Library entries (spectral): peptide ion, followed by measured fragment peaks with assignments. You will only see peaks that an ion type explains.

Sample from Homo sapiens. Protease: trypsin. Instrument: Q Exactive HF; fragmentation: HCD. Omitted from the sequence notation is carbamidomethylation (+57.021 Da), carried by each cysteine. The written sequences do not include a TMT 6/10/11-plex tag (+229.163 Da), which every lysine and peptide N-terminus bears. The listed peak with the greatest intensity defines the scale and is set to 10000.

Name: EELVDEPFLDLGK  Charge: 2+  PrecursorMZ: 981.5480
120.081 : 1957 "imm(F)"
230.170 : 10000 "tag ion"
331.218 : 1831 "a1"
359.213 : 3440 "b1"
376.276 : 4096 "y1"
433.297 : 1788 "y2"
460.260 : 1356 "a2"
473.239 : 823 "int PFLD"
488.256 : 5097 "b2"
546.382 : 2710 "y3"
573.346 : 1298 "a3"
601.339 : 3791 "b3"
661.408 : 1766 "y4"
700.408 : 1300 "b4"
774.492 : 920 "y5"
815.435 : 4884 "b5"
944.477 : 1153 "b6"
1018.610 : 924 "y7"
1019.616 : 1044 "y7 isotope"
Reliability: high

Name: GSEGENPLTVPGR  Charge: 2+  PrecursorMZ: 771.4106
112.087 : 589 "imm(R-NH3)"
155.081 : 728 "int PG"
158.092 : 1158 "y1-NH3"
175.119 : 3972 "y1"
183.149 : 773 "int PL-CO"
211.144 : 479 "int PL"
215.114 : 640 "y2-NH3"
230.170 : 5834 "tag ion"
259.197 : 604 "a1"
287.191 : 1002 "b1"
294.181 : 2234 "int PLT-H2O"
312.166 : 3378 "y3-NH3"
312.191 : 872 "int PLT"
329.193 : 4702 "y3"
346.229 : 887 "a2"
374.224 : 959 "b2"
428.262 : 1360 "y4"
475.272 : 1105 "a3"
503.266 : 2002 "b3"
511.299 : 577 "y5-H2O"
529.309 : 800 "y5"
560.287 : 1008 "b4"
661.336 : 1537 "a5"
689.330 : 3668 "b5"
739.445 : 2443 "y7"
762.403 : 693 "precursor-H2O(2+)"
775.378 : 1140 "a6"
786.345 : 609 "b6-NH3"
803.373 : 10000 "b6"
836.463 : 768 "y8-NH3"
853.489 : 1831 "y8"
900.426 : 929 "b7"
985.514 : 822 "a8"
1013.511 : 1463 "b8"
1039.552 : 1805 "y10"
1096.547 : 2072 "b9-H2O"
1114.558 : 923 "b9"
1168.597 : 573 "y11"
1195.614 : 491 "b10-H2O"
1255.627 : 665 "y12"
Reliability: high

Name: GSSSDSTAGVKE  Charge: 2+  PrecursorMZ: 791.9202
230.170 : 10000 "tag ion"
259.197 : 517 "a1"
287.191 : 1482 "b1"
346.228 : 1187 "a2"
374.223 : 1340 "b2"
433.261 : 1004 "a3"
461.255 : 1167 "b3"
505.318 : 4081 "y2"
520.293 : 722 "a4"
548.287 : 741 "b4"
604.386 : 1018 "y3"
645.304 : 486 "b5-H2O"
661.408 : 2731 "y4"
663.314 : 8004 "b5"
718.392 : 944 "b11(2+)"
722.350 : 361 "a6"
732.444 : 1665 "y5"
750.346 : 1540 "b6"
782.914 : 796 "precursor-H2O(2+)"
823.399 : 1375 "a7"
833.383 : 730 "b7-H2O"
833.491 : 695 "y6"
851.394 : 2272 "b7"
894.436 : 873 "a8"
902.512 : 314 "y7-H2O"
904.422 : 355 "b8-H2O"
920.524 : 3422 "y7"
922.431 : 1946 "b8"
961.442 : 373 "b9-H2O"
979.453 : 3918 "b9"
1035.551 : 399 "y8"
1050.526 : 1269 "a10"
1078.520 : 2121 "b10"
1122.583 : 479 "y9"
1209.616 : 526 "y10"
1296.653 : 516 "y11"
Reliability: high

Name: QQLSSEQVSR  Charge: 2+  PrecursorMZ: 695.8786
112.087 : 1406 "imm(R-NH3)"
158.092 : 3046 "y1-NH3"
175.119 : 7658 "y1"
199.071 : 1351 "int SE-H2O"
217.082 : 1067 "int SE"
230.170 : 10000 "tag ion"
240.098 : 1572 "int EQ-H2O"
245.124 : 2562 "y2-NH3"
258.108 : 1014 "int EQ"
262.151 : 1370 "y2"
330.233 : 4387 "a1"
344.193 : 948 "y3-NH3"
345.140 : 1065 "int SEQ"
358.228 : 6418 "b1"
361.219 : 846 "y3"
432.172 : 811 "int SSEQ"
458.292 : 1604 "a2"
471.267 : 941 "y4-H2O"
472.252 : 732 "y4-NH3"
486.287 : 7295 "b2"
489.278 : 4278 "y4"
571.377 : 1496 "a3"
599.371 : 4699 "b3"
658.408 : 803 "a4"
668.392 : 762 "b4-H2O"
686.403 : 4670 "b4"
686.872 : 1479 "precursor-H2O(2+)"
705.352 : 881 "y6"
755.426 : 2025 "b5-H2O"
773.435 : 3328 "b5"
792.384 : 3338 "y7"
874.483 : 1594 "a6"
884.466 : 1438 "b6-H2O"
902.477 : 5642 "b6"
905.468 : 3169 "y8"
1002.542 : 994 "a7"
1015.516 : 1090 "y9-H2O"
1016.500 : 1350 "y9-NH3"
1030.537 : 4518 "b7"
1033.527 : 3557 "y9"
Reliability: high

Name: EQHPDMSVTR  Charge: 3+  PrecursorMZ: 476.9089
110.072 : 10000 "imm(H)"
112.087 : 394 "imm(R-NH3)"
158.092 : 1014 "y1-NH3"
159.113 : 306 "int SV-CO"
175.119 : 2703 "y1"
185.092 : 1545 "int PD-CO"
187.108 : 254 "int SV"
201.123 : 272 "int VT"
213.087 : 2944 "int PD"
219.080 : 603 "int MS"
230.170 : 2036 "tag ion"
247.075 : 379 "int DM"
259.140 : 1578 "y2-NH3"
276.167 : 508 "y2"
288.155 : 223 "y5-H2O(2+)"
312.669 : 262 "b3(2+)"
316.096 : 756 "int DMS-H2O"
331.217 : 1750 "a1"
334.107 : 416 "int DMS"
344.127 : 431 "int PDM"
358.208 : 469 "y3-NH3"
359.212 : 6196 "b1"
375.235 : 609 "y3"
418.708 : 1095 "b5(2+)"
431.159 : 409 "int PDMS"
459.276 : 2795 "a2"
462.267 : 1740 "y4"
487.271 : 7998 "b2"
518.739 : 225 "b7-H2O(2+)"
575.297 : 483 "y5-H2O"
593.307 : 5200 "y5"
596.335 : 2419 "a3"
624.330 : 1406 "b3"
690.323 : 399 "y6-H2O"
708.334 : 4177 "y6"
805.386 : 1759 "y7"
Reliability: high

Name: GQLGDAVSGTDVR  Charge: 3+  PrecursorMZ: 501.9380
112.087 : 302 "imm(R-NH3)"
117.066 : 186 "int SG-CO"
141.066 : 223 "int GT-H2O"
145.061 : 416 "int SG"
158.092 : 765 "y1-NH3"
159.076 : 194 "int GT"
173.056 : 344 "int GD"
175.119 : 2939 "y1"
187.071 : 215 "int DA"
187.108 : 565 "int VS"
199.071 : 175 "int TD-H2O"
217.082 : 188 "int TD"
228.098 : 179 "int SGT-H2O"
230.170 : 1517 "tag ion"
246.108 : 175 "int SGT"
256.093 : 454 "int GTD-H2O"
257.161 : 736 "y2-NH3"
265.140 : 270 "y5-H2O(2+)"
274.103 : 176 "int GTD"
274.187 : 7876 "y2"
286.140 : 263 "int LGD"
287.191 : 562 "b1"
361.135 : 540 "int SGTD"
387.254 : 812 "a2"
389.214 : 209 "y3"
415.250 : 3684 "b2"
490.263 : 184 "y4"
511.308 : 235 "b3-NH3"
528.334 : 959 "b3"
547.283 : 917 "y5"
568.329 : 192 "b4-NH3"
585.356 : 885 "b4"
616.305 : 300 "y6-H2O"
634.315 : 3499 "y6"
683.356 : 198 "b5-NH3"
700.383 : 10000 "b5"
733.384 : 489 "y7"
743.425 : 528 "a6"
771.420 : 1929 "b6"
Reliability: high